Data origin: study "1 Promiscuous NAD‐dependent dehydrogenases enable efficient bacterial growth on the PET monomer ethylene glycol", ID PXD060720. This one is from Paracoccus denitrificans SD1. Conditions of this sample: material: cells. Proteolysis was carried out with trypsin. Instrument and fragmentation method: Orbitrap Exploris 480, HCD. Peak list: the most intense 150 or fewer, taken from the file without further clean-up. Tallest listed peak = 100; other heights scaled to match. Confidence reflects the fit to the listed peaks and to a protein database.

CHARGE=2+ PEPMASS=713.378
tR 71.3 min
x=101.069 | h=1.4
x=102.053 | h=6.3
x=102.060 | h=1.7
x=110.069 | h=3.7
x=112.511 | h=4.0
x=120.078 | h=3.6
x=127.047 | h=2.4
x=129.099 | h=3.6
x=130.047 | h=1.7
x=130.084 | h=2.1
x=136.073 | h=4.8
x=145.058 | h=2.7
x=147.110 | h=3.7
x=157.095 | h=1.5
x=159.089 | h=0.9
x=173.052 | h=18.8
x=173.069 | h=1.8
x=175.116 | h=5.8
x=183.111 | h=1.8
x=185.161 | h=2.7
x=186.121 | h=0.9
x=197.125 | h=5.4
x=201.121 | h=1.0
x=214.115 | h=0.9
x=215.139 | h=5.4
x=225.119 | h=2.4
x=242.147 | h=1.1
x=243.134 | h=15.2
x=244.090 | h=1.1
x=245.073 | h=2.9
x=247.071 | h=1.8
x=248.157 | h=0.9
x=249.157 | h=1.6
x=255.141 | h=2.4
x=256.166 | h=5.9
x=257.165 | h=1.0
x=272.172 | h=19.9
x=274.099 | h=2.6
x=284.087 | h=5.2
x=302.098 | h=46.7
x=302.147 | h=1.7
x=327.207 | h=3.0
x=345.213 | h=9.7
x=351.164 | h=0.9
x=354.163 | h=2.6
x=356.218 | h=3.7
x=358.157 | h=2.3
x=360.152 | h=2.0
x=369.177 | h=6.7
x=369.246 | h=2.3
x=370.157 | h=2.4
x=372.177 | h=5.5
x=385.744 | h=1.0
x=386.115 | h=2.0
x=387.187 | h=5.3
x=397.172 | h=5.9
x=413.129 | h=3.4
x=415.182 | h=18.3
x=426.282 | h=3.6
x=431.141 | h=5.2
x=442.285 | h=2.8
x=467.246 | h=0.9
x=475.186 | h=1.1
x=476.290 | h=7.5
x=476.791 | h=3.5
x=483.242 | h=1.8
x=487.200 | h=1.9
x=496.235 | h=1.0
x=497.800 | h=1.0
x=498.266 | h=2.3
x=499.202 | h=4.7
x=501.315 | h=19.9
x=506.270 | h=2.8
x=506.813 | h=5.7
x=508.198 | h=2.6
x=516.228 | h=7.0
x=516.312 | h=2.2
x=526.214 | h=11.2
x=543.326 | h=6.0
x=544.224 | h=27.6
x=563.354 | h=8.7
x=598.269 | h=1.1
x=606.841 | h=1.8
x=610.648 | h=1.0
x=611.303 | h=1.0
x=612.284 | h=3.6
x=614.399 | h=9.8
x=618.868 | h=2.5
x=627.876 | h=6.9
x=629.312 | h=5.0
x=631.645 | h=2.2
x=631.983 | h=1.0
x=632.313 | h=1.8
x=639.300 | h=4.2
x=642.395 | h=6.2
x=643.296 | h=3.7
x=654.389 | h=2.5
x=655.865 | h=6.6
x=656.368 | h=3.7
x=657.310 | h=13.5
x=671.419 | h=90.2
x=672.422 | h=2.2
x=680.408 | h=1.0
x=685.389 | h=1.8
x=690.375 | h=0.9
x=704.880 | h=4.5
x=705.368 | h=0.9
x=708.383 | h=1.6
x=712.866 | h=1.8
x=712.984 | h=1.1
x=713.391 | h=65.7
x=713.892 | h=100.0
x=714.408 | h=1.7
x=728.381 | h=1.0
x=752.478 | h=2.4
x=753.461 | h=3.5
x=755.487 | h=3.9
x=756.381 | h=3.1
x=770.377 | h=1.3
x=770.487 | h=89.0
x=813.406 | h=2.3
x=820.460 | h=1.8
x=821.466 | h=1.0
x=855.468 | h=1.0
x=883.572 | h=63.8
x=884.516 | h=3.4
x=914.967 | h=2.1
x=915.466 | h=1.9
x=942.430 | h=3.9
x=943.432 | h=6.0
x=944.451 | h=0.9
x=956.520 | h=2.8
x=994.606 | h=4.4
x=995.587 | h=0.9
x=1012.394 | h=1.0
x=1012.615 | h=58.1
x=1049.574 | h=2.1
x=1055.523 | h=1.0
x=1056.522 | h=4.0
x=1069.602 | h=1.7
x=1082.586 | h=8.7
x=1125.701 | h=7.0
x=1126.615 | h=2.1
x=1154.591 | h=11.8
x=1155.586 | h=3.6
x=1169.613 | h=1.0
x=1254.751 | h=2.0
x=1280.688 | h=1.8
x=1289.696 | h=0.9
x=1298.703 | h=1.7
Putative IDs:
1. DMLDLLARPEPR (prob. 0.90)
Elemental formula: C61H104N18O19S | Explained intensity: 7% | Cleavages seen: 7 of 11 | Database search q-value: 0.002 | Order not shown by the fragments: L5-R8, P9-E10
Matched peaks: 272.172 y2, 1154.591 b10, 476.290 y8 2+, 655.865 y11 2+, 175.116 y1, 704.880 precursor-NH3 2+, 656.368 y11 2+ iso1, 1155.586 b10 iso1, 476.791 y8 2+ iso1, 255.141 y2-NH3, 498.266 y4, 1049.574 y9-NH3, 360.152 b3, 247.071 b2, 708.383 y6-NH3, 475.186 b4